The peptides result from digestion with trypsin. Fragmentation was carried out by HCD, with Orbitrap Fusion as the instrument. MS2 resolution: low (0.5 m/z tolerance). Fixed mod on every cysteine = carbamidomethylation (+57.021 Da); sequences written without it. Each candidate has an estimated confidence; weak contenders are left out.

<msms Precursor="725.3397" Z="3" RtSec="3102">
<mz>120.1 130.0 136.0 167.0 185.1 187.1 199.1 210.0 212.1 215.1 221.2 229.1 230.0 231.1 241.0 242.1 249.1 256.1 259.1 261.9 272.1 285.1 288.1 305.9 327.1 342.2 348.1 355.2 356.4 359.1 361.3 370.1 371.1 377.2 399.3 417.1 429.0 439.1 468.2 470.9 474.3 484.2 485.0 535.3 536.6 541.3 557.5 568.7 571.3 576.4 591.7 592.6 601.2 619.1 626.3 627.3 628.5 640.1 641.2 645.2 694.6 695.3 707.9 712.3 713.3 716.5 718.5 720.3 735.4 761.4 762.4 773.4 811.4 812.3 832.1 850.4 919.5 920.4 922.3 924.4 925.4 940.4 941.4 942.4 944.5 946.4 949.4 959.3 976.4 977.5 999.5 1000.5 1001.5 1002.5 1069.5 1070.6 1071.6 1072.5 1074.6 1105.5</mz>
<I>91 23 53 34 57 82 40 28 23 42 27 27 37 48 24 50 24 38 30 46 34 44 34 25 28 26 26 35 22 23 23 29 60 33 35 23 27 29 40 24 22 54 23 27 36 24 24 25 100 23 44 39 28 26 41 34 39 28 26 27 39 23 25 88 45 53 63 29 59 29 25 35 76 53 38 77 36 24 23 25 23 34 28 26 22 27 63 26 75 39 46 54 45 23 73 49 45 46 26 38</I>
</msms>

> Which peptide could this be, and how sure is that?
FHLDQAVEEEGSNFSLGER(+10.01)
Estimated confidence: very strong, 99%

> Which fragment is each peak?
  120.1 imm F
  185.1 y(1)+
  285.1 b(2)+
  371.1 y(3)+
  470.9 b(8)++
  484.2 y(4)+
  485.0 y(4)+ M+1
  535.3 b(9)++
  571.3 y(5)+
  628.5 b(11)++
  712.3 b(6)+
  713.3 b(6)+ M+1
  718.5 y(6)+
  811.4 b(7)+
  919.5 y(8)+
  920.4 y(8)+ M+1
  940.4 b(8)+
  976.4 y(9)+
  977.5 y(9)+ M+1
  1069.5 b(9)+
  1070.6 b(9)+ M+1
  1105.5 y(10)+

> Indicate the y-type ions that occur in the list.
y1, y3, y4, y5, y6, y8, y9 and y10.

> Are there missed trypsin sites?
None were missed.